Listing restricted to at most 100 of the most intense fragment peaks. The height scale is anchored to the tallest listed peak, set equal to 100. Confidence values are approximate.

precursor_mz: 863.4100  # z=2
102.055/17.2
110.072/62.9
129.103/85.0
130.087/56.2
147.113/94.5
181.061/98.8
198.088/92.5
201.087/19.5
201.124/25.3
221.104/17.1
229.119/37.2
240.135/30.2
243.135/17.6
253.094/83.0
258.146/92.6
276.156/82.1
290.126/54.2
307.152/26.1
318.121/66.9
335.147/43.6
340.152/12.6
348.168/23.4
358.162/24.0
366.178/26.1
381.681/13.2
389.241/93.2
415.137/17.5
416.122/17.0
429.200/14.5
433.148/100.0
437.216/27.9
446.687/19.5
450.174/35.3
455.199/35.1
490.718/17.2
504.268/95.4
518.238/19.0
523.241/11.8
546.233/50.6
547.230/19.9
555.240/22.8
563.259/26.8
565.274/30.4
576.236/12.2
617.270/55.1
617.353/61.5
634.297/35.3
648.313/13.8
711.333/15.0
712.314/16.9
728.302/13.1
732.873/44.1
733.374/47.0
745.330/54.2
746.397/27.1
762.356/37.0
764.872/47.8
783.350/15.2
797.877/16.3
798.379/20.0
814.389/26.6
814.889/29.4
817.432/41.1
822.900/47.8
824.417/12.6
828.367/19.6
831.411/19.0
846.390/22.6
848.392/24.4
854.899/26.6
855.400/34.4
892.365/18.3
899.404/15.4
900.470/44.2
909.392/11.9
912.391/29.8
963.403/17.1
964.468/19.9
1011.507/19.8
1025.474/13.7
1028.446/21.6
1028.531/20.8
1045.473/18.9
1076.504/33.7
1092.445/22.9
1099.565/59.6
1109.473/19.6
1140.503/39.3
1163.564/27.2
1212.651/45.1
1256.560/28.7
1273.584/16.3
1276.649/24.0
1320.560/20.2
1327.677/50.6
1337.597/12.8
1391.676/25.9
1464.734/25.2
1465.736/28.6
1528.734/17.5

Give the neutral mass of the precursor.
A neutral mass of 1724.805 Da follows from (m/z − 1.00728) × 2.

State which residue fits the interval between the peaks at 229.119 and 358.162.
The distance between the peaks is 129.043, which fits the residue mass of glutamate (E), 129.043.

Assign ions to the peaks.
| m/z | ion |
|---|---|
| 147.113 | y1 |
| 276.156 | y2 |
| 389.241 | y3 |
| 617.353 | y5 |
| 746.397 | y6 |
| 229.119 | b2 |
| 358.162 | b3 |
| 490.718 | b8 2+ |
| 1109.473 | b9 |
| 555.240 | b9 2+ |
| 1337.597 | b11 |
| 129.103 | y1-H2O |
| 130.087 | y1-NH3 |
| 258.146 | y2-H2O |
| 340.152 | b3-H2O |
| 963.403 | b8-NH3 |
| 1092.445 | b9-NH3 |
| 546.233 | b9-H2O 2+ |
| 1320.560 | b11-NH3 |
| 201.124 | a2 |
| 854.899 | prec-NH3 2+ |
| 102.055 | immonium E |
| 110.072 | immonium H |
| 855.400 | prec-NH3 2+ isotope |

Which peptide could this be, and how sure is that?
DIEEENLHEN[Deamidated]ILEK (probable, 90%); or DIEEENLHEIN[Deamidated]LEK (outside chance, 5%)

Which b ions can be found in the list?
b2, b3, b8, b9 and b11.

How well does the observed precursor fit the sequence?
The calculated value is m/z 863.4125, and the resulting error is -2.9 ppm.